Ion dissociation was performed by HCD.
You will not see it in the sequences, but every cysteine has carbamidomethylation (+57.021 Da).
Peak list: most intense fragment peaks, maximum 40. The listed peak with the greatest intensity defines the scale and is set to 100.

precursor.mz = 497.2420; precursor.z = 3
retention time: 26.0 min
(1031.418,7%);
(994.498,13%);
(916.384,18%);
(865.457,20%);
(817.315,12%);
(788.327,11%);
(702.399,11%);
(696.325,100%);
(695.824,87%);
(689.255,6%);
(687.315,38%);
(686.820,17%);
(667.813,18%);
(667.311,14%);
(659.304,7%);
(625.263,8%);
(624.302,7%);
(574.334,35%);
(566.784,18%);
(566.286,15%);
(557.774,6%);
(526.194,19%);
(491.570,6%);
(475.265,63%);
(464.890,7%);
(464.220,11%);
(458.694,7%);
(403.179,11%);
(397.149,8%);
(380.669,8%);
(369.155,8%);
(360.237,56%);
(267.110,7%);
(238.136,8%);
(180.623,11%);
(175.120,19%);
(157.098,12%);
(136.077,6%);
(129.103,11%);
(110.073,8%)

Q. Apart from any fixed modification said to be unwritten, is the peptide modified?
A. Yes. To report: deamidation on N10.

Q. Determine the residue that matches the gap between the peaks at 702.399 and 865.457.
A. Here the gap is 163.058, a match for tyrosine (Y) with its residue mass of 163.063.

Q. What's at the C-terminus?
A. Arginine, written R.

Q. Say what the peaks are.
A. 175.120: y1, 360.237: y3, 180.623: y3++, 475.265: y4, 238.136: y4++, 574.334: y5, 702.399: y6, 865.457: y7, 994.498: y8, 566.286: y9++, 667.311: y11++, 695.824: y12++, 464.220: y12+++, 157.098: b2, 625.263: b6, 788.327: b7, 916.384: b8, 458.694: b8++, 557.774: y9-NH3++, 686.820: y12-H2O++, 687.315: y12-NH3++, 129.103: a2, 491.570: precursor-NH3+++, 267.110: HE internal, 397.149: GSDH internal, 110.073: immonium H, 136.077: immonium Y, 566.784: y9++ iso1, 667.813: y11++ iso1, 696.325: y12++ iso1

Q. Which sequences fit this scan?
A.
- VGSDHEYQVN(deam)GKR (99%)